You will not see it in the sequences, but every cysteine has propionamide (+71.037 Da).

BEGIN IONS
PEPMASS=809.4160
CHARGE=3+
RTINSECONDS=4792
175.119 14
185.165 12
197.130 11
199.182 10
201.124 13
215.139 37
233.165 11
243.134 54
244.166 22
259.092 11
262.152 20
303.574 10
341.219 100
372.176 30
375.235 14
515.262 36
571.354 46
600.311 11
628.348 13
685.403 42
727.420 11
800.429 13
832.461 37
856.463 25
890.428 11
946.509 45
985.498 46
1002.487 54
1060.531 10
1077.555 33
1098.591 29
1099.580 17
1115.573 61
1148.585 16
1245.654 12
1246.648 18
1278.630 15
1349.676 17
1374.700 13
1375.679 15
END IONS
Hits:
* KGWEVTVSDLYAMNFNPVISR | 90%
Mods: none | Elemental formula: C110H168N28O32S | Calculated monoisotopic mass: 2425.2100 Da | Source protein: NAD(P)H dehydrogenase [quinone] 1 (NQO1, A0AAA9TJ11) | Neutral mass: 2425.226 Da | Order not fixed by the main ion series: K1-V5, T6-V7, S8-D9, P17-V18
Peak identities:
175.119: y1
197.130: internal-PV
201.124: internal-VT
262.152: y2
375.235: y3
571.354: y5
600.311: b5
685.403: y6
800.429: b7
832.461: y7
946.509: y8
1002.487: b9
1060.531: y9-NH3
1077.555: y9
1115.573: b10
1148.585: y10
1278.630: b11
1349.676: b12

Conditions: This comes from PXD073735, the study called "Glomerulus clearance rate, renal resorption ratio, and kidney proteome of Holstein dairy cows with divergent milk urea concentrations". The sample was obtained from Bos taurus. Recorded for this sample: strain: German Holstein; material: kidney cortex and medulla; medium: total mixed ration, 15% crude protein. Enzymatic digestion was performed using trypsin. Acquisition instrument: Q Exactive HF.